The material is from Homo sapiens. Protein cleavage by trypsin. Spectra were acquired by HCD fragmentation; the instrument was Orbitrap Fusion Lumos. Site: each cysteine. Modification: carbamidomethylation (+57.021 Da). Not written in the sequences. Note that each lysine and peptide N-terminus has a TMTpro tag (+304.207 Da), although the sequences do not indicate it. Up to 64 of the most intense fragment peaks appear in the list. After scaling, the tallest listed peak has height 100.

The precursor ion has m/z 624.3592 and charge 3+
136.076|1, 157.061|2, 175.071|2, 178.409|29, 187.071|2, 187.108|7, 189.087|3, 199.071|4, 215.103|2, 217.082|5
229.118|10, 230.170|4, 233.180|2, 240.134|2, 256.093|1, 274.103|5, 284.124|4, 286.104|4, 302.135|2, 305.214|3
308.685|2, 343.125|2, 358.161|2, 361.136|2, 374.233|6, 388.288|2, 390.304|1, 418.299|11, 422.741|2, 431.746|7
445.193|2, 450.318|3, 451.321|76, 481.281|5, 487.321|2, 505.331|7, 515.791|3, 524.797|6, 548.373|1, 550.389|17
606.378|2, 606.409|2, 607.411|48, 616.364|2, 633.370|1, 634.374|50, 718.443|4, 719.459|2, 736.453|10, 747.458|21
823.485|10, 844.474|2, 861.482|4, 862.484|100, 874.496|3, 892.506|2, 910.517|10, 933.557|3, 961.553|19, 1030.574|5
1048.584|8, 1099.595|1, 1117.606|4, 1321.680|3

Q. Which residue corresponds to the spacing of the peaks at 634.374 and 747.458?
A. The residue mass of leucine or isoleucine (L/I) is 113.084, which matches the gap of 113.084.

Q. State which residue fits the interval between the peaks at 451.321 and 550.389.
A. Measured gap 99.068 versus residue mass 99.068: a match to valine (V).

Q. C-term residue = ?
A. Lysine, i.e. K.

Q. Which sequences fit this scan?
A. LSEIDVSSEGVK
Chance of being right: 99%

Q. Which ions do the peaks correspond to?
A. {"451.321": "y1", "550.389": "y2", "607.411": "y3", "736.453": "y4", "823.485": "y5", "910.517": "y6", "418.299": "b1", "505.331": "b2", "634.374": "b3", "747.458": "b4", "862.484": "b5", "961.553": "b6", "1048.584": "b7", "1321.680": "b10", "718.443": "y4-H2O", "892.506": "y6-H2O", "487.321": "b2-H2O", "616.364": "b3-H2O", "844.474": "b5-H2O", "1030.574": "b7-H2O", "1117.606": "b8-H2O", "390.304": "a1", "606.378": "a3", "719.459": "a4", "933.557": "a6", "157.061": "internal-SS-H2O", "175.071": "internal-SS", "187.071": "internal-EG", "187.108": "internal-VS", "189.087": "internal-SE-CO", "199.071": "internal-SE-H2O", "215.103": "internal-DV", "217.082": "internal-SE", "229.118": "internal-ID", "256.093": "internal-SEG-H2O", "274.103": "internal-SEG", "284.124": "internal-DVS-H2O", "302.135": "internal-DVS", "358.161": "internal-EID", "361.136": "internal-SSEG", "445.193": "internal-SEID", "305.214": "tag ion"}